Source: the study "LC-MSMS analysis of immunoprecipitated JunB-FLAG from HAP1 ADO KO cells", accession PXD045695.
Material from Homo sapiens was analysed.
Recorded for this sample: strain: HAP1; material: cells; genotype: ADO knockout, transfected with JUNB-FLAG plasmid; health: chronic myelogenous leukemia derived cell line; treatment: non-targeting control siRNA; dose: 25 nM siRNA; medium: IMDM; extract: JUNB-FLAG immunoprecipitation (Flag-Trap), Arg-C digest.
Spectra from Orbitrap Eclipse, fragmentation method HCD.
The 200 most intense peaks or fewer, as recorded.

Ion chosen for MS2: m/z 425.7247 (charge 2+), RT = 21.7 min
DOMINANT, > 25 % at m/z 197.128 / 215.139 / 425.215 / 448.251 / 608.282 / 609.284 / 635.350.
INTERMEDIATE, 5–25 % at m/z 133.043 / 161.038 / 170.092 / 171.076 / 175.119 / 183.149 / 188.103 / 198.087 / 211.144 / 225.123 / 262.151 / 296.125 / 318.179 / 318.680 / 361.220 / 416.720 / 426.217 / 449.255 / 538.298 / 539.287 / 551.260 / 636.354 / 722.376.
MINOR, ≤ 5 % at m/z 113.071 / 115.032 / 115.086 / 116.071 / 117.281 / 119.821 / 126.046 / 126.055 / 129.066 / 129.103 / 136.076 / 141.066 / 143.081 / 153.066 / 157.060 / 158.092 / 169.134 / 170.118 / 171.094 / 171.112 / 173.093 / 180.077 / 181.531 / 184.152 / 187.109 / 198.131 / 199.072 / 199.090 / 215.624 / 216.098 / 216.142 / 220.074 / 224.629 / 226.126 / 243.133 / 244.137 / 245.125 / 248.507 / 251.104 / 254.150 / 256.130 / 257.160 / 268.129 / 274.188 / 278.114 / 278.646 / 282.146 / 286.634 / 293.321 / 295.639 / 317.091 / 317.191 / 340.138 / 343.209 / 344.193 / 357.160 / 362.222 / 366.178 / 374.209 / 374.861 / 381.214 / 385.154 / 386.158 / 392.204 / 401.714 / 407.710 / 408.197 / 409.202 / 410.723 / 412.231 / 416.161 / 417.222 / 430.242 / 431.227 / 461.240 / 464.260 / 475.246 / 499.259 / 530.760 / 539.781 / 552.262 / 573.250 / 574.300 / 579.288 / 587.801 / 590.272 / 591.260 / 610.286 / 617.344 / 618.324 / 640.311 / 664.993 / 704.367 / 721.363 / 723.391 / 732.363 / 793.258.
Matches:
#1 QSPLYSR | 98%
Mods: none
Elemental formula: C37H59N11O12
Precursor mass error: +0.4 ppm
Bonds covered: 5 of 6
Protein match: Xyloside xylosyltransferase 1 (XXYLT1, Q8NBI6)
Residues: 302-308
Protein's organism: Homo sapiens
Neutral mass: 849.435 Da
Fragment matches: {"136.076": "Y immonium", "158.092": "y1-NH3", "175.119": "y1", "188.103": "a2", "198.087": "b2-H2O", "199.072": "b2-NH3", "199.090": "b2-H2O M+1", "216.098": "b2", "245.125": "y2-NH3", "262.151": "y2", "296.125": "b3-NH3", "318.179": "y5²⁺", "318.680": "y5²⁺ M+1", "374.209": "internal PLY", "416.720": "p-H2O²⁺", "417.222": "p-H2O²⁺ M+1", "461.240": "internal SPLY", "538.298": "y4", "617.344": "y5-H2O", "618.324": "y5-NH3", "635.350": "y5", "636.354": "y5 M+1", "704.367": "y6-H2O", "722.376": "y6"}